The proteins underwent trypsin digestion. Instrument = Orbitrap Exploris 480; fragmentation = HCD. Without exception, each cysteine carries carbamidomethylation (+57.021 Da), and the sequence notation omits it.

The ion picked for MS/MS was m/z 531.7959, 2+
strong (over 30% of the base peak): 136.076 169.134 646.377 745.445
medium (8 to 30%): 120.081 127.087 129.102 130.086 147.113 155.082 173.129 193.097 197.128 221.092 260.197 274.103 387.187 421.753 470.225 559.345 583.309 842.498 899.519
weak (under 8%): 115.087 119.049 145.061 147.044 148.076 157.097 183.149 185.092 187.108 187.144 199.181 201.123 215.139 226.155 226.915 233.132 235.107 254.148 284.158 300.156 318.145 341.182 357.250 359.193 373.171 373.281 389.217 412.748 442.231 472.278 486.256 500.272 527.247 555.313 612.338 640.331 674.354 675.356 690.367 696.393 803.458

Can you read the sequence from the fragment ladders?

Precursor record: m/z 531.7959 | charge 2+ | neutral mass 1061.577 Da.

y series, C-terminal end first, starting from the mass of water plus a proton (19.018):
y1 147.113: +128.095 = K
y2 260.197: +113.084 = L/I
y3 373.281: +113.084 = L/I
y(n) 559.345: +186.064 = maybe W, or A + D, or E + G; order not shown
y(n) 646.377: +87.032 = S
y(n) 745.445: +99.068 = V
y(n) 842.498: +97.053 = P
y(n) 899.519: +57.021 = G
Subtracting the last y ion from MH+: 163.07 = Y

b ions read from the N-terminal end; the starting point is a proton (1.007):
b2 221.092: +220.085 = maybe G + Y; order not shown
b3 318.145: +97.053 = P

Reading, N- to C-terminus: YGPVS<186.064>LLK (unresolved stretches are given as masses). Each L may be isoleucine.

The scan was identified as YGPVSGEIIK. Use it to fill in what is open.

186.064 Da is GE, whose residues add up to 186.064.
Peptide mass: 1061.576 Da (calculated).

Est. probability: 0.99
Ion assignments:
127.087 int GP-CO
129.102 y1-H2O
130.086 y1-NH3
136.076 imm. Y
145.061 int SG
147.113 y1
155.082 int GP
169.134 int PV-CO
187.108 int VS
193.097 a2
197.128 int PV
221.092 b2
254.148 int GPV
260.197 y2
274.103 int SGE
284.158 int PVS
300.156 int GEI
318.145 b3
341.182 int GPVS
373.171 int VSGE
373.281 y3
387.187 int SGEI
412.748 y8-H2O++
421.753 y8++
470.225 int PVSGE
559.345 y5
583.309 int PVSGEI
646.377 y6
745.445 y7
842.498 y8
899.519 y9